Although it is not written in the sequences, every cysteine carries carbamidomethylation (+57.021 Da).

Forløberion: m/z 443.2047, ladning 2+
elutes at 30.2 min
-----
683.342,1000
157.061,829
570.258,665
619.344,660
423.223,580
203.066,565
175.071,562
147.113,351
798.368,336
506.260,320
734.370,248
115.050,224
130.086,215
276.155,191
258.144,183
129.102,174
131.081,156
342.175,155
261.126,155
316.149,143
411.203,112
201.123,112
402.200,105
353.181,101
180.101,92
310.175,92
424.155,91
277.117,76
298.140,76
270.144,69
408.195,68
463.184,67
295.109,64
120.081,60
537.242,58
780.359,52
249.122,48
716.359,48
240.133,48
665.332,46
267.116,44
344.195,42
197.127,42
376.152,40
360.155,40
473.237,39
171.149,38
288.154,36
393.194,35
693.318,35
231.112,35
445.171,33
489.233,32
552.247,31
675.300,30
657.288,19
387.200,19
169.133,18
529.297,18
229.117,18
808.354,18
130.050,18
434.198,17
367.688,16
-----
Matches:
1. SDLM[Oxidation]FEK: 99%
Mods: oxidation on M4 | Chemical formula: C38H60N8O14S | Backbone bonds with an ion: 6 of 6 | Protein's organism: Homo sapiens | Observed mass: 884.395 Da | Order not fixed by the main ion series: none
Peak identities:
147.11  y1
276.16  y2
423.22  y3
570.26  y4
683.34  y5
342.18  y5++
798.37  y6
203.07  b2
316.15  b3
463.18  b4
129.10  y1-H2O
130.09  y1-NH3
258.14  y2-H2O
506.26  y4-CH4SO
552.25  y4-H2O
277.12  y4-NH3++
619.34  y5-CH4SO
665.33  y5-H2O
310.18  y5-CH4SO++
734.37  y6-CH4SO
780.36  y6-H2O
298.14  b3-H2O
445.17  b4-H2O
675.30  b6-CH4SO
175.07  a2
288.15  a3
411.20  precursor-CH4SO++
434.20  precursor-H2O++
201.12  int. DL-CO
229.12  int. DL
261.13  int. LM[Oxidation]
267.12  int. M[Oxidation]F-CO
295.11  int. M[Oxidation]F
376.15  int. DLM[Oxidation]
408.20  int. LM[Oxidation]F
424.16  int. M[Oxidation]FE
120.08  F immonium

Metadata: Sample species: Homo sapiens. The digest was prepared with trypsin. The peptide ions were fragmented by HCD.